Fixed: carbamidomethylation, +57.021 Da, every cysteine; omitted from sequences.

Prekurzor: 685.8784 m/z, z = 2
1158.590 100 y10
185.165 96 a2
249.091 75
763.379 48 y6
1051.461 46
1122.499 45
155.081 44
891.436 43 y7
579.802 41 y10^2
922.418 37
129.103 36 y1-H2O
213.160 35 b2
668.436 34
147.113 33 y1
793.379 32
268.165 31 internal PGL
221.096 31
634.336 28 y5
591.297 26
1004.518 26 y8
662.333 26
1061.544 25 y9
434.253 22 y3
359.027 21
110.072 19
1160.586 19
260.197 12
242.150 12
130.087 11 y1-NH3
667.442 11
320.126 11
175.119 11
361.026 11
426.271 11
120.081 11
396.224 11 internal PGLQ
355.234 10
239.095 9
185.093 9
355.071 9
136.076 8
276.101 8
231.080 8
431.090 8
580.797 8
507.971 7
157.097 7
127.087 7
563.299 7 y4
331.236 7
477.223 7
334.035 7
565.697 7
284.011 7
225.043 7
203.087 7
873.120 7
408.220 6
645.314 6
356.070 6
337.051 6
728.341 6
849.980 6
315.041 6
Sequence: LVPGLQEAEMRK - 99%
Chemical formula: C59H103N17O18S
Matched intensity: 45%
Organism: Homo sapiens
Order not shown by the fragments: L1-V2, M10-R11
Probably mixed in: M[+15.9949]TAEEMASDELK [z=2] - b2 249.091, y2 260.197, b3 320.126, y5 591.297, y6 662.333, y7 793.379, y8 922.418, y9 1051.461, y10 1122.499

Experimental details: Sample origin: Homo sapiens. Sample conditions: strain: HEK293T; material: cells; method: Q Exactive, data-dependent MS/MS. Proteins were proteolysed with trypsin. Fragmented by HCD.